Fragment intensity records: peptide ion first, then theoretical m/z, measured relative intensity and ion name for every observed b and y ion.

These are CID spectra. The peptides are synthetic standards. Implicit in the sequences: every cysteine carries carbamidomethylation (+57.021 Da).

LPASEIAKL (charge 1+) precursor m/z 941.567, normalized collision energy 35
282.181|1 [b3]
331.234|2 [y3]
369.213|1 [b4]
444.318|6 [y4]
498.256|30 [b5]
573.361|2 [y5]
611.340|42 [b6]
660.393|17 [y6]
682.377|56 [b7]
731.430|10 [y7]
810.472|100 [b8]
828.483|13 [y8]

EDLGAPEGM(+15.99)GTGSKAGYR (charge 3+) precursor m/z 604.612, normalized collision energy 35
175.119|1 [y1]
198.106|1 [y3(2+)]
245.077|1 [b2]
297.672|1 [y5(2+)]
338.182|1 [y2]
341.188|1 [y6(2+)]
358.161|1 [b3]
369.698|1 [y7(2+)]
395.204|1 [y3]
415.182|1 [b4]
420.222|1 [y8(2+)]
448.733|1 [y9(2+)]
486.219|5 [b5]
522.251|1 [y10(2+)]
550.761|2 [y11(2+)]
583.272|1 [b6]
594.336|1 [y5]
615.283|1 [y12(2+)]
663.809|100 [y13(2+)]
681.368|1 [y6]
699.328|5 [y14(2+)]
712.315|1 [b7]
727.838|13 [y15(2+)]
738.389|1 [y7]
784.380|5 [y16(2+)]
839.437|1 [y8]
841.894|1 [y17(2+)]
916.372|1 [b9]
973.393|1 [b10]
1074.441|1 [b11]
1474.648|1 [b16]

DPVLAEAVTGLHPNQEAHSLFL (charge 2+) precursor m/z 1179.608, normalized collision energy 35
392.254|1 [y3]
425.239|3 [b4]
479.286|1 [y4]
496.277|4 [b5]
602.322|1 [b12(2+)]
616.345|5 [y5]
625.319|6 [b6]
646.823|1 [y11(2+)]
687.382|4 [y6]
696.356|15 [b7]
703.365|1 [y12(2+)]
731.875|1 [y13(2+)]
771.899|1 [b15(2+)]
782.399|3 [y14(2+)]
795.425|13 [b8]
816.425|3 [y7]
836.420|5 [b16(2+)]
867.452|3 [y16(2+)]
896.472|12 [b9]
931.973|5 [y17(2+)]
940.469|31 [b18(2+)]
944.484|4 [y8]
953.494|7 [b10]
967.492|6 [y18(2+)]
983.984|36 [b19(2+)]
1024.034|7 [y19(2+)]
1040.526|48 [b20(2+)]
1058.526|5 [y9]
1066.578|19 [b11]
1073.568|2 [y20(2+)]
1114.061|100 [b21(2+)]
1122.095|55 [y21(2+)]
1155.579|45 [y10]
1203.637|28 [b12]
1292.638|23 [y11]
1300.690|2 [b13]
1405.722|6 [y12]
1414.733|4 [b14]
1462.744|24 [y13]
1542.791|4 [b15]
1563.791|25 [y14]
1662.860|10 [y15]
1671.834|11 [b16]
1733.897|5 [y16]
1742.871|12 [b17]
1862.940|3 [y17]
1879.930|2 [b18]
1933.977|3 [y18]
1966.962|1 [b19]

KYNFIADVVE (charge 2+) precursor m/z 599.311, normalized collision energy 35
247.129|32 [y2]
292.166|1 [b2]
346.197|3 [y3]
369.203|1 [b6(2+)]
406.208|3 [b3]
426.716|3 [b7(2+)]
461.224|13 [y4]
476.250|33 [b8(2+)]
525.785|89 [b9(2+)]
532.261|21 [y5]
553.277|11 [b4]
645.345|11 [y6]
666.361|33 [b5]
737.398|28 [b6]
792.414|4 [y7]
852.425|17 [b7]
906.457|3 [y8]
951.493|100 [b8]
1050.562|72 [b9]
1069.520|1 [y9]

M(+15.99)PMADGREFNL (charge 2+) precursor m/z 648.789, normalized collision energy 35
245.095|2 [b2]
246.145|2 [y2]
368.193|1 [y6(2+)]
376.136|2 [b3]
388.165|1 [b7(2+)]
393.213|1 [y3]
425.706|1 [y7(2+)]
447.173|4 [b4]
452.686|1 [b8(2+)]
522.256|1 [y4]
526.220|5 [b9(2+)]
526.745|2 [y9(2+)]
562.200|7 [b5]
583.242|100 [b10(2+)]
619.221|1 [b6]
678.357|1 [y5]
735.378|12 [y6]
775.323|1 [b7]
850.405|10 [y7]
904.365|3 [b8]
921.442|13 [y8]
1051.434|6 [b9]
1052.483|3 [y9]
1149.536|1 [y10]
1165.476|3 [b10]

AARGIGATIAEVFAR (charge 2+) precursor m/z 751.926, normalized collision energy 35
246.156|2 [y2]
299.177|16 [b7(2+)]
299.183|16 [b3]
349.701|1 [b8(2+)]
356.204|4 [b4]
393.224|9 [y3]
403.232|1 [y7(2+)]
406.243|4 [b9(2+)]
441.761|9 [b10(2+)]
469.288|5 [b5]
489.274|1 [y9(2+)]
492.293|78 [y4]
506.283|7 [b11(2+)]
526.310|4 [b6]
555.817|2 [b12(2+)]
574.327|1 [y11(2+)]
597.347|7 [b7]
621.336|9 [y5]
629.351|1 [b13(2+)]
680.888|16 [y13(2+)]
692.373|27 [y6]
698.394|17 [b8]
716.407|6 [y14(2+)]
805.457|19 [y7]
811.478|18 [b9]
882.516|16 [b10]
906.504|32 [y8]
977.541|23 [y9]
1011.558|100 [b11]
1034.563|89 [y10]
1110.627|33 [b12]
1147.647|14 [y11]
1204.668|79 [y12]
1257.695|15 [b13]
1328.732|30 [b14]

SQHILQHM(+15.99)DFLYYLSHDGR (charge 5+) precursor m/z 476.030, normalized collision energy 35
162.080|1 [y4(3+)]
174.087|1 [y3(2+)]
175.119|2 [y1]
177.082|1 [b3(2+)]
191.091|1 [y5(3+)]
216.098|1 [b2]
232.140|4 [y2]
242.617|2 [y4(2+)]
282.152|1 [b7(3+)]
283.140|4 [y7(3+)]
286.133|6 [y5(2+)]
290.166|1 [b5(2+)]
331.164|1 [b8(3+)]
337.495|16 [y8(3+)]
342.675|14 [y6(2+)]
347.167|2 [y3]
353.157|1 [b3]
354.195|1 [b6(2+)]
369.506|5 [b9(3+)]
375.189|7 [y9(3+)]
418.529|5 [b10(3+)]
422.725|1 [b7(2+)]
424.206|54 [y7(2+)]
424.212|54 [y10(3+)]
456.224|9 [b11(3+)]
462.554|3 [y11(3+)]
484.226|2 [y4]
496.243|2 [b8(2+)]
505.738|100 [y8(2+)]
510.578|3 [b12(3+)]
511.566|3 [y12(3+)]
553.756|7 [b9(2+)]
557.252|1 [y13(3+)]
562.280|11 [y9(2+)]
571.258|6 [y5]
579.325|2 [b5]
627.290|75 [b10(2+)]
635.814|2 [y10(2+)]
637.633|2 [y15(3+)]
675.328|4 [y16(3+)]
677.324|1 [b16(3+)]
683.832|46 [b11(2+)]
684.342|46 [y6]
707.383|1 [b6]
763.701|1 [y18(3+)]
765.364|9 [b12(2+)]
835.375|1 [y13(2+)]
844.442|1 [b7]
846.896|1 [b13(2+)]
847.406|1 [y7]
955.946|1 [y15(2+)]
1123.553|1 [y9]

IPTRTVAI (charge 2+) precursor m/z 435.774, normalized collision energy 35
132.102|3 [y1]
203.139|8 [y2]
211.144|4 [b2]
280.182|1 [y5(2+)]
285.174|1 [b5(2+)]
302.207|1 [y3]
312.192|1 [b3]
330.706|1 [y6(2+)]
334.708|3 [b6(2+)]
370.227|19 [b7(2+)]
379.232|100 [y7(2+)]
403.255|17 [y4]
468.293|1 [b4]
559.356|1 [y5]
569.341|1 [b5]
660.404|14 [y6]
668.409|16 [b6]
739.446|12 [b7]
757.457|17 [y7]

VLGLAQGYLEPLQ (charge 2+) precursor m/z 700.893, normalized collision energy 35
213.160|1 [b2]
260.160|6 [y2]
270.181|1 [b3]
357.213|56 [y3]
383.265|1 [b4]
454.302|3 [b5]
486.256|32 [y4]
582.361|10 [b6]
599.340|11 [y5]
639.382|3 [b7]
762.403|4 [y6]
802.446|14 [b8]
819.425|15 [y7]
915.530|47 [b9]
947.483|7 [y8]
1018.520|3 [y9]
1044.572|100 [b10]
1131.604|1 [y10]
1141.625|1 [b11]
1188.626|1 [y11]
1254.709|24 [b12]

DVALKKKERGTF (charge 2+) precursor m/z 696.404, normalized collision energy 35
215.103|13 [b2]
267.134|1 [y2]
286.140|37 [b3]
324.155|1 [y3]
328.211|1 [b6(2+)]
369.201|1 [y6(2+)]
392.258|1 [b7(2+)]
399.224|11 [b4]
433.248|3 [y7(2+)]
480.257|21 [y4]
497.296|13 [y8(2+)]
527.319|2 [b5]
534.830|15 [b9(2+)]
553.838|25 [y9(2+)]
563.341|6 [b10(2+)]
589.356|48 [y10(2+)]
609.299|27 [y5]
613.864|38 [b11(2+)]
638.890|100 [y11(2+)]
655.414|12 [b6]
737.394|64 [y6]
783.509|9 [b7]
865.489|99 [y7]
912.551|6 [b8]
993.584|41 [y8]
1068.652|1 [b9]
1106.668|7 [y9]
1125.674|1 [b10]
1177.705|4 [y10]
1226.722|1 [b11]